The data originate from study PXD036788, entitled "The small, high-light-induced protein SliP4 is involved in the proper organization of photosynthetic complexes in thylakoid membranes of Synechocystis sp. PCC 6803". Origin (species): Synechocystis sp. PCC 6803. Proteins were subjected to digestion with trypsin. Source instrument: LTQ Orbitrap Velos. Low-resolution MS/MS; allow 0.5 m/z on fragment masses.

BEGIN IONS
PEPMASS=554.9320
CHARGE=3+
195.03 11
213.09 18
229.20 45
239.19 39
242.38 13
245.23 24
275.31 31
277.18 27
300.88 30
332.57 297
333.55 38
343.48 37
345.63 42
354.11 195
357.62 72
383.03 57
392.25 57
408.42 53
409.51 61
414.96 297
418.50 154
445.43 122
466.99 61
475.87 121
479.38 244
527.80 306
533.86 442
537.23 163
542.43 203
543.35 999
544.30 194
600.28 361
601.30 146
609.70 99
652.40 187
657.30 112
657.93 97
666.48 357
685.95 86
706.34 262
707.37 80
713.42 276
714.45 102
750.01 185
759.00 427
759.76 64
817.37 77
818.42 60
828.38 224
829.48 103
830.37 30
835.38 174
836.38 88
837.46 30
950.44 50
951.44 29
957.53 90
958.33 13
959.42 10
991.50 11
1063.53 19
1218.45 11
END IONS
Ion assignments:
275.31,y2
445.43,y4
706.34,y7
354.11,y7++
835.38,y8
418.50,y8++
950.44,y9
475.87,y9++
1063.53,y10
239.19,b2
600.28,b5
300.88,b5++
828.38,b7
414.96,b7++
957.53,b8
479.38,b8++
1218.45,b11
609.70,b11++
666.48,b12++
759.00,b14++
817.37,y8-H2O
657.30,b12-H2O++
685.95,b13-H2O++
750.01,b14-H2O++
601.30,b5 M+1
707.37,y7 M+1
829.48,b7 M+1
836.38,y8 M+1
951.44,y9 M+1
958.33,b8 M+1
Potential peptides:
1) THTLM(ox)LDEM(ox)GGIGQK	secure, 98%
Formula: C68H115N19O25S2 | Monoisotopic mass: 1661.7753 Da | Precursor mass error: -0.7 ppm | Intensity explained: 51% | From protein: NAD(P)H-quinone oxidoreductase chain 4-1 (ndhD1, P32421) | Position in protein: 355-369 | Residues whose order the peaks leave open: T1-H2, T3-M5, M9-G11